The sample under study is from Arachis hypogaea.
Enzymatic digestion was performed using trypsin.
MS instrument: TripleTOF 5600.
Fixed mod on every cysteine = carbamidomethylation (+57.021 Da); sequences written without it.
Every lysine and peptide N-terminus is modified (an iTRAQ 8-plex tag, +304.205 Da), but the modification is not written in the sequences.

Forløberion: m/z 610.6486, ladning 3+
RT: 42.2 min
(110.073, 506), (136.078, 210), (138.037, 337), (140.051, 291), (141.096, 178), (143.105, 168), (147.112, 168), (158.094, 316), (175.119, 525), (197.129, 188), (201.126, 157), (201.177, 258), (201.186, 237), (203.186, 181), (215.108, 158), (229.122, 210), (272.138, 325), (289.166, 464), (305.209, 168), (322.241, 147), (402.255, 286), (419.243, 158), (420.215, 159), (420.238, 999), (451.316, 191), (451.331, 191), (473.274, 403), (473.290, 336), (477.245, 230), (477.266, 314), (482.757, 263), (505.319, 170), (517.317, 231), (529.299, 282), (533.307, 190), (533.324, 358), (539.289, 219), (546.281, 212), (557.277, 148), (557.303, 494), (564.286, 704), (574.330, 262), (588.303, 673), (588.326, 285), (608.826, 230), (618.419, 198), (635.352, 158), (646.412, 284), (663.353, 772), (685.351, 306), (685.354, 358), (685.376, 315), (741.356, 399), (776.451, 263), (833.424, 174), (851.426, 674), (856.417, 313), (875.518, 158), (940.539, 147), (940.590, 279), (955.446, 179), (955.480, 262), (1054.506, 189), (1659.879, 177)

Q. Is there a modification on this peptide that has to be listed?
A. The answer is no.

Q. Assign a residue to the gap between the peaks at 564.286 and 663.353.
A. Peak-to-peak difference 99.067; matches valine (V), residue mass 99.068.

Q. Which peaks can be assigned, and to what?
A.
  663.353 b4
  564.286 b3
  175.119 y1
  741.356 y6
  158.094 y1-NH3
  477.266 b2
  776.451 b5
  955.480 y8
  546.281 b3-H2O
  875.518 b6

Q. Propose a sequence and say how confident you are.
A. GDSVIVVDNFFTGR, 0.98

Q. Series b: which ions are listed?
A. b2, b3, b4, b5 and b6.